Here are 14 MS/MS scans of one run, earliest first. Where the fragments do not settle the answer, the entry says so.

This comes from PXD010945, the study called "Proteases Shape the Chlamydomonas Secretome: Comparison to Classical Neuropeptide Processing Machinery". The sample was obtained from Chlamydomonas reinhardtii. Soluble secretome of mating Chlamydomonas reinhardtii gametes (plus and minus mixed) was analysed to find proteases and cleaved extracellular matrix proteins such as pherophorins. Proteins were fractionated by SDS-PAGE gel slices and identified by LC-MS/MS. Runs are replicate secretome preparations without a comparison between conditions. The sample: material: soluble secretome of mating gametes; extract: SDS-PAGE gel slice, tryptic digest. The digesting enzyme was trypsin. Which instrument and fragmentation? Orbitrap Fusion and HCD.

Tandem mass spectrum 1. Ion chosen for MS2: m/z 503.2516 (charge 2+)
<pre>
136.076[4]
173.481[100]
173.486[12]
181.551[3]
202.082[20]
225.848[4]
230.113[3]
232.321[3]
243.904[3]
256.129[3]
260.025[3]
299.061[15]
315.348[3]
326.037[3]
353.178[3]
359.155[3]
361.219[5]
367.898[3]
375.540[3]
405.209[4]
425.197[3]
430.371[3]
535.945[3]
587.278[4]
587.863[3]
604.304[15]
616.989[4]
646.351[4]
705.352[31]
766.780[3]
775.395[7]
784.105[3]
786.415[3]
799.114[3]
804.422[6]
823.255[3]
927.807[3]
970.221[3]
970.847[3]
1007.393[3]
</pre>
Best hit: SNVTQDSVR [confident]
Molecular formula: C39H68N14O17
Precursor error: -0.0 ppm
Bond coverage: 4 of 8
Source protein: Phosphodiesterase (CHLRE_07g342350v5, A0A2K3DKM3)
Identified fragments: 202.08: b2; 230.11: y4-NH3^2+; 353.18: y6^2+; 361.22: y3; 587.28: y5-NH3; 604.30: y5; 705.35: y6; 786.42: y7-H2O; 804.42: y7

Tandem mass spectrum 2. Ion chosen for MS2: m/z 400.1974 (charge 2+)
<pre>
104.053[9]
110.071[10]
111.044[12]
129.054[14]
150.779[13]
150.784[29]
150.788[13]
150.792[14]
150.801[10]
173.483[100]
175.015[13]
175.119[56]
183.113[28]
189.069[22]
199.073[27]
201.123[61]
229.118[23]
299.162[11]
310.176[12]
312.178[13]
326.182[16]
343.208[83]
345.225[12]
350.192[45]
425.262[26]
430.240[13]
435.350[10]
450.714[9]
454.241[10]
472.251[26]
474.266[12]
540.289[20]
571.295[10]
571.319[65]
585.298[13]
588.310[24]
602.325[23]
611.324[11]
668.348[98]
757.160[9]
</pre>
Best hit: MGADLHR [confident]
Molecular formula: C32H54N12O10S
Precursor error: -0.5 ppm
Bond coverage: 6 of 6
Source protein: phenylalanine--tRNA ligase (CHLRE_02g079600v5, A0A2K3E0H7)
Identified fragments: 104.05: imm. M; 110.07: imm. H; 175.12: y1; 189.07: b2; 312.18: y2; 425.26: y3; 540.29: y4; 611.32: y5; 668.35: y6

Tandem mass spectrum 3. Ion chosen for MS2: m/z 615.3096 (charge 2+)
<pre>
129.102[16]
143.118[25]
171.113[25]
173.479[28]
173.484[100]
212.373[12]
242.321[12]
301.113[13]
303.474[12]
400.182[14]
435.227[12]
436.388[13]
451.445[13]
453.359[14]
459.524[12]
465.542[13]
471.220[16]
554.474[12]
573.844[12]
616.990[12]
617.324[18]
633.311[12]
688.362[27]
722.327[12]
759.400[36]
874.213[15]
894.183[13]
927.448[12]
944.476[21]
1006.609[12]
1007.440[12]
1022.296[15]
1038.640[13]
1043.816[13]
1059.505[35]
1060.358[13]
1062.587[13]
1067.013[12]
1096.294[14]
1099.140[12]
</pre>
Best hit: VADGQAAAEGAAKA [fairly confident]
Molecular formula: C50H84N16O20
Precursor error: -0.1 ppm
Bond coverage: 5 of 13
Source protein: Flavanone 4-reductase (CHLRE_13g569350v5, A0A2K3CZN9)
Identified fragments: 143.12: a2; 171.11: b2; 301.11: internal-DGQ; 435.23: y10-H2O^2+; 471.22: b5; 617.32: y7; 688.36: y8; 759.40: y9; 927.45: y11-NH3; 944.48: y11; 1059.51: y12

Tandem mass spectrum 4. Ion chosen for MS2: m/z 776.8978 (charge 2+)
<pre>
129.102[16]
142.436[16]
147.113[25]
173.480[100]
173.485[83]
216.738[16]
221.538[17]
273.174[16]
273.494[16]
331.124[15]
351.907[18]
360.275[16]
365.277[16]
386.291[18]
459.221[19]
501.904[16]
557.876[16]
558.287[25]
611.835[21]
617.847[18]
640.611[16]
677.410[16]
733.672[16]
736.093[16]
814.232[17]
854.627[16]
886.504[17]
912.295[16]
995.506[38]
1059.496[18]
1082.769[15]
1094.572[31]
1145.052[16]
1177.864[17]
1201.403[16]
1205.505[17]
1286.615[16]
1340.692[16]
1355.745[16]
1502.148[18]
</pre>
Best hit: TNDKVTEEAAYAIK [fairly confident]
Molecular formula: C67H109N17O25
Precursor error: +1.9 ppm
Bond coverage: 5 of 13
Source protein: Isocitrate dehydrogenase [NADP] (CHLRE_04g214500v5, A0A2K3DTT8)
Identified fragments: 129.10: y1-H2O; 147.11: y1; 331.12: b3; 459.22: b4; 558.29: b5; 611.84: y11^2+; 995.51: y9; 1059.50: b10; 1094.57: y10

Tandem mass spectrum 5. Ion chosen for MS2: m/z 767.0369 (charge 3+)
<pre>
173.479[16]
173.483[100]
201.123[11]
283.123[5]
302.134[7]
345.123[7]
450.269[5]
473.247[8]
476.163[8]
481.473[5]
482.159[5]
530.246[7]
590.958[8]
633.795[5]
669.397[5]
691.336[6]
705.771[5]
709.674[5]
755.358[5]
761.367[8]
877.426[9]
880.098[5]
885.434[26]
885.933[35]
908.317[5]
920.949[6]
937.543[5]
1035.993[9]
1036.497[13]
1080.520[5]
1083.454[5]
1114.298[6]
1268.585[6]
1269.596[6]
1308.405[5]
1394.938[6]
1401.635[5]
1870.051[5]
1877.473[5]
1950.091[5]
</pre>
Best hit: EVTEAPGPHLAEIDEHTPNSR [fairly confident]
Molecular formula: C97H151N29O36
Precursor error: +0.5 ppm
Bond coverage: 6 of 20
Source protein: Survival protein SurE-like phosphatase/nucleotidase domain-containing protein (CHLRE_10g436500v5, A8IGE2)
Identified fragments: 201.12: a2; 302.13: internal-TEA; 473.25: y4; 530.25: b5; 691.34: y12^2+; 761.37: p-NH3^3+; 885.43: y16^2+; 885.93: y16^2+ iso1; 920.95: y17^2+; 1035.99: y19^2+; 1036.50: y19^2+ iso1; 1268.59: y11; 1269.60: y11 iso1

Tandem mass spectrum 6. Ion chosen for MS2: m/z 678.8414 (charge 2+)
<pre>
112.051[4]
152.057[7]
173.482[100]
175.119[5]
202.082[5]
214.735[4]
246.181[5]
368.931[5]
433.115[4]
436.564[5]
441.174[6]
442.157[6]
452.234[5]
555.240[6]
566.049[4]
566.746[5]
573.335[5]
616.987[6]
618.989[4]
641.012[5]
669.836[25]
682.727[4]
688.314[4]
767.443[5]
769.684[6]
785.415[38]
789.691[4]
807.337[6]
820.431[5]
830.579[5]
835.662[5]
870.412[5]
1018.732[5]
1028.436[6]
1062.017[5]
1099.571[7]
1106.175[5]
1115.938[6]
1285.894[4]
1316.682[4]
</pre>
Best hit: QESNLPDGEVLR [fairly confident]
Molecular formula: C56H93N17O22
Precursor error: +0.1 ppm
Bond coverage: 4 of 11
Source protein: Uncharacterized protein (CHLRE_06g298350v5, A8IP37)
Identified fragments: 175.12: y1; 441.17: b4-H2O; 442.16: b4-NH3; 555.24: b5-NH3; 573.34: y5; 669.84: p-H2O^2+; 785.42: y7; 1099.57: y10

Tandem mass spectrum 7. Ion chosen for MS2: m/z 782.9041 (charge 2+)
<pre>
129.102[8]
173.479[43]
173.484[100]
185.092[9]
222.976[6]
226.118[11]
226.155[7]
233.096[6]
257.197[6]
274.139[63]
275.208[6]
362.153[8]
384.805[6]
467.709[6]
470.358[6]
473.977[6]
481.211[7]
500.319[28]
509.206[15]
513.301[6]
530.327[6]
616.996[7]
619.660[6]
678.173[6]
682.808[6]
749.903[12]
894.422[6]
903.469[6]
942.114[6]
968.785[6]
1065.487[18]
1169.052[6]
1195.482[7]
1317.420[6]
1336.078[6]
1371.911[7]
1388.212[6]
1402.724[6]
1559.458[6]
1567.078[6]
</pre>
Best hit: KPDFDAYIDPQKK [fairly confident]
Molecular formula: C72H109N17O22
Precursor error: +0.2 ppm
Bond coverage: 3 of 12
Source protein: Phosphoribulokinase, chloroplastic (PRKA, P19824)
Identified fragments: 129.10: y1-H2O; 226.16: b2; 257.20: y2-H2O; 275.21: y2; 500.32: y4; 1065.49: b9

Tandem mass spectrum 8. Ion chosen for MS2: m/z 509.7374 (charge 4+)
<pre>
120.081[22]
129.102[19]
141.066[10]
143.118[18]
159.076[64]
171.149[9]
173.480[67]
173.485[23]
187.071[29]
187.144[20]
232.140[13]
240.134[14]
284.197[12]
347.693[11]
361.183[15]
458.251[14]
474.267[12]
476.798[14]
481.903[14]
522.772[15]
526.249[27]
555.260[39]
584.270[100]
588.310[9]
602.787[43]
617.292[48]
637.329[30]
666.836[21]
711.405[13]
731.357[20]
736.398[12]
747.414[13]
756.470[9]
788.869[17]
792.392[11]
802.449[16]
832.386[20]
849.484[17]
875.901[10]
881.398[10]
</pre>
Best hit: DAVSSDEKC(cam)EGFPWRPR [confident]
Molecular formula: C87H130N26O29S
Precursor error: -0.6 ppm
Bond coverage: 10 of 16
Source protein: Thioredoxin domain-containing protein (CHLRE_02g093750v5, A0A2K3E1G0)
Identified fragments: 120.08: imm. F; 159.08: a2; 187.07: b2; 347.69: y5-NH3^2+; 458.25: y7^2+; 522.77: y8^2+; 526.25: y12^3+; 555.26: y13^3+; 584.27: y14^3+; 602.79: y9^2+; 617.29: y15^3+; 666.84: y10^2+; 711.41: y5; 731.36: y11^2+; 788.87: y12^2+; 832.39: y13^2+; 875.90: y14^2+

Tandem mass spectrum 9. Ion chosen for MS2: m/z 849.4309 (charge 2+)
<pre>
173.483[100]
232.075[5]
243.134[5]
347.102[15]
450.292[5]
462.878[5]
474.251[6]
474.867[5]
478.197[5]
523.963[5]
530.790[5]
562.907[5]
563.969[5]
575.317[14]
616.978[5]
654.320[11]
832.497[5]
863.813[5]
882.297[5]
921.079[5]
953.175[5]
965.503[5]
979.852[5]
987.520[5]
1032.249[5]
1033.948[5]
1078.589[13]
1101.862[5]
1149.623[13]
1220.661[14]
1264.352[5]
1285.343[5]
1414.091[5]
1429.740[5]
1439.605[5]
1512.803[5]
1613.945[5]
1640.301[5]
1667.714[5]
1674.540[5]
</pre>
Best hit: GDRPVEPITIAAC(cam)GEL [fairly confident]
Molecular formula: C72H120N20O25S
Precursor error: +1.1 ppm
Bond coverage: 5 of 15
Source protein: Peptidyl-prolyl cis-trans isomerase (CHLRE_12g495951v5, A8JDL5)
Identified fragments: 243.13: y2-H2O; 347.10: internal-C(cam)GE; 474.25: b9-H2O^2+; 478.20: y4; 530.79: b10-H2O^2+; 575.32: b11^2+; 654.32: b6; 965.50: b9; 1078.59: b10; 1149.62: b11; 1220.66: b12

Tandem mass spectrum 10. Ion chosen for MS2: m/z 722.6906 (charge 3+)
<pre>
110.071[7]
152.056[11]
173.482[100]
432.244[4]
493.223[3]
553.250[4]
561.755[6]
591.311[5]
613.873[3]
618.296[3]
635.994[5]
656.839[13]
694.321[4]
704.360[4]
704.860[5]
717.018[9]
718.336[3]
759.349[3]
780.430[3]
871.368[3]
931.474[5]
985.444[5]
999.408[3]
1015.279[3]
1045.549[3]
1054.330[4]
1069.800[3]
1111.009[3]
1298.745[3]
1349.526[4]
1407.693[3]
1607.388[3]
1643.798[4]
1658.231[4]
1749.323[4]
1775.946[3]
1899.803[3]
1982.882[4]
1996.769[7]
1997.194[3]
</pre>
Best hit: EMFHLTPEHIAELDAAVDK [fairly confident]
Molecular formula: C96H148N24O31S
Precursor error: +1.7 ppm
Bond coverage: 7 of 18
Identified fragments: 110.07: imm. H; 432.24: y4; 493.22: b8^2+; 561.76: b9^2+; 591.31: y11^2+; 618.30: b10^2+; 635.99: y17^3+; 704.36: y13^2+; 704.86: y13^2+ iso1; 717.02: p-NH3^3+; 718.34: b12^2+; 759.35: b6; 931.47: y9; 985.44: b8

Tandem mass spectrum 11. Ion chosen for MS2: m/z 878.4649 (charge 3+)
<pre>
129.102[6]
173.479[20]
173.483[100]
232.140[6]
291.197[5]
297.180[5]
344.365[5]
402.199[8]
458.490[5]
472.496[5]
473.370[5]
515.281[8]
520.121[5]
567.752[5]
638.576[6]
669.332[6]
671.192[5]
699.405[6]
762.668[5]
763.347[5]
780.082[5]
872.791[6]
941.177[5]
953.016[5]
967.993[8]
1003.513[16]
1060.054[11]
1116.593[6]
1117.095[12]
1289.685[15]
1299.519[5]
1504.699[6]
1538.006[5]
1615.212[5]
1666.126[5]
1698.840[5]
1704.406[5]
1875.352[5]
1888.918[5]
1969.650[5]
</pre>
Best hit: TSGGVLLATESAEKPTFGTVVAVGEGR [tentative]
Identified fragments: 232.14: y2; 402.20: b5; 515.28: b6; 699.41: b8; 872.79: p-NH3^3+; 967.99: y19^2+; 1003.51: y20^2+; 1060.05: y21^2+; 1116.59: y22^2+; 1117.10: y22^2+ iso1; 1289.69: y13

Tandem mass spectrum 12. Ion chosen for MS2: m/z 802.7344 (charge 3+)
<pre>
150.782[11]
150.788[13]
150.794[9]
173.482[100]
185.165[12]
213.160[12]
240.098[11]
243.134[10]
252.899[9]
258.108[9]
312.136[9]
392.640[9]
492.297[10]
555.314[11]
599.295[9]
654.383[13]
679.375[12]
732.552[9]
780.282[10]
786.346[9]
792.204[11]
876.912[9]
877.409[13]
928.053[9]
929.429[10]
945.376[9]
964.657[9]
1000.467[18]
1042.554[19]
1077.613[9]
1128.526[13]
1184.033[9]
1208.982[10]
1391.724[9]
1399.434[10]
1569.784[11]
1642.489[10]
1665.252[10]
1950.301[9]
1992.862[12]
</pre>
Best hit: IQVDVVPVGANGEQAC(cam)AVNYFR [fairly confident]
Molecular formula: C105H164N30O33S
Precursor error: +0.7 ppm
Bond coverage: 6 of 21
Identified fragments: 555.31: b5; 599.30: y4; 654.38: b6; 876.91: y16^2+; 877.41: y16^2+ iso1; 929.43: y7; 1000.47: y8; 1128.53: y9

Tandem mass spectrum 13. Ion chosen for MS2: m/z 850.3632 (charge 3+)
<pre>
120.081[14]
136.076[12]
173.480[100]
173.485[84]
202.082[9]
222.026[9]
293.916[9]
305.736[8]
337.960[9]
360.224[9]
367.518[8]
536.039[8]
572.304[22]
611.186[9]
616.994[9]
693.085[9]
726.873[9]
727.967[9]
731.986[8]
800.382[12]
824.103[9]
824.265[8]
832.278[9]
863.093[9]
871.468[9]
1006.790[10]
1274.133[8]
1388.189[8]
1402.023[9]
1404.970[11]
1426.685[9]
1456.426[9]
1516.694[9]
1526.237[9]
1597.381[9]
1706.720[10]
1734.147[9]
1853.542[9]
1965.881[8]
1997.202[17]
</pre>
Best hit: IGMDVASSEFYTEDGM(ox)YDLDFK [doubtful]; else IGM(ox)DVASSEFYTEDGMYDLDFK [doubtful]
Localization is not certain.
Identified fragments, assuming the first: 120.08: imm. F; 136.08: imm. Y; 800.38: y6

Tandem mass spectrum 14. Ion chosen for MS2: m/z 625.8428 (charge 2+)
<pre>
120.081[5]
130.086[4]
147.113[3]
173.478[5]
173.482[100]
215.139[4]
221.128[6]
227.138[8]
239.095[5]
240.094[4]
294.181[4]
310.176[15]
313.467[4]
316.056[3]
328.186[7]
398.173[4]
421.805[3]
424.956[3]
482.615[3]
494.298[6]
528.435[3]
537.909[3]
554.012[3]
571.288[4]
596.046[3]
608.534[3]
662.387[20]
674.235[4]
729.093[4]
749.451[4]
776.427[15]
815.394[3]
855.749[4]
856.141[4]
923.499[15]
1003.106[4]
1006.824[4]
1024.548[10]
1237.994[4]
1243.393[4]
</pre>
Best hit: (ac)-ALTM(ox)RSSSLVK [fairly confident]
Molecular formula: C52H95N15O18S
Precursor error: +0.8 ppm
Bond coverage: 3 of 10
Source protein: 20 kDa chaperonin, chloroplastic (CHLRE_08g358562v5, A0A2K3DG79)
Identified fragments: 130.09: y1-NH3; 147.11: y1; 227.14: b2; 310.18: b3-H2O; 328.19: b3; 923.50: y8; 1024.55: y9